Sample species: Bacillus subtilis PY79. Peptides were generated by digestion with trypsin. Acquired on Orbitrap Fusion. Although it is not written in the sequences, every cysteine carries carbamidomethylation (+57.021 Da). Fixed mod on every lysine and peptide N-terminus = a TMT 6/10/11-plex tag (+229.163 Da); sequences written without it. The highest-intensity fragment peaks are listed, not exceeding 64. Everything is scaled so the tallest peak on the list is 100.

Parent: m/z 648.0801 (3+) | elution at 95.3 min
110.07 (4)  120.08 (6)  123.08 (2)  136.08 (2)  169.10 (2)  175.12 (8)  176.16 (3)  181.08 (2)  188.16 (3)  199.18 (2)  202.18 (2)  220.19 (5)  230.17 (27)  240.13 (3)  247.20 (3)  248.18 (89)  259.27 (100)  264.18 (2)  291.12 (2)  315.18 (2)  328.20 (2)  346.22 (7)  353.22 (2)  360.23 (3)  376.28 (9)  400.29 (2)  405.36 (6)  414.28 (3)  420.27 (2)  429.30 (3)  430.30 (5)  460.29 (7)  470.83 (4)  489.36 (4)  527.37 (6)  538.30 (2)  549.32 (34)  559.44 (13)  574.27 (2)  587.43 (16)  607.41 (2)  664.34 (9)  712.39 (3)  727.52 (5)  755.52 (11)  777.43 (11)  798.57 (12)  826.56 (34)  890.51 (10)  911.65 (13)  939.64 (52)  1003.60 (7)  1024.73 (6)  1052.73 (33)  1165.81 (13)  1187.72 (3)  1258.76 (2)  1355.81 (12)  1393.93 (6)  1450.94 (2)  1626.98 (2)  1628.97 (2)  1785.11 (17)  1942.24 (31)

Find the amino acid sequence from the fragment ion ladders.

The precursor ion (m/z 648.0801, charge 3+) has a neutral mass of 1941.218 Da.

Stepping through the y ions from the C-terminus, beginning from water plus a proton (19.018):
y1 175.12: +156.10 = R
y? 549.32: +374.20 = a stretch that the mass alone does not identify
y? 664.34: +115.02 = D
y? 777.43: +113.09 = L/I
y? 890.51: +113.08 = L/I
y? 1003.60: +113.09 = L/I
y? 1187.72: +184.12 = a gap that fits A + L/I (order open)
y? 1258.76: +71.04 = A
y? 1355.81: +97.05 = P
How far from the last y ion to MH+? 586.42 = K(+229.16) with the terminal +229.16

Starting from a proton (1.007), the b series reads from the N-terminus:
b1 587.43: +586.42 = K(+229.16) with the terminal +229.16
b3 755.52: +168.09 = a gap that fits A + P (order open)
b4 826.56: +71.04 = A
b5 939.64: +113.08 = L/I
b6 1052.73: +113.09 = L/I
b7 1165.81: +113.08 = L/I
b9 1393.93: +228.12 = a gap that fits D + L/I, or E + V (order open)
b10 1450.94: +57.01 = G

Across the two ladders, b 1450.94 to the complement of y 175.12: 317.17 = a stretch that the mass alone does not identify

These steps get as far as KPAALLLLDG<gap 317.17>R, leaving the gaps open. Mass does not tell L from I, so L stands for either.

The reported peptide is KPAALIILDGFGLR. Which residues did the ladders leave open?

- FGL: calculated 317.174, observed 317.17
Whole peptide: calculated 1941.218 Da, measured 1941.218.

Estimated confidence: almost certain, 99%
Assigned peaks:
ion	m/z
imm F	120.08
internal PA	169.10
y1	175.12
whole tag	230.17
internal PAA	240.13
y3-NH3	328.20
internal PAAL	353.22
y5	549.32
a1	559.44
b1	587.43
y6	664.34
a3	727.52
b3	755.52
y7	777.43
a4	798.57
b4	826.56
y8	890.51
a5	911.65
b5	939.64
y9	1003.60
a6	1024.73
b6	1052.73
b7	1165.81
y11	1187.72
y12	1258.76
y13	1355.81
b9	1393.93
b10	1450.94
parent	1942.24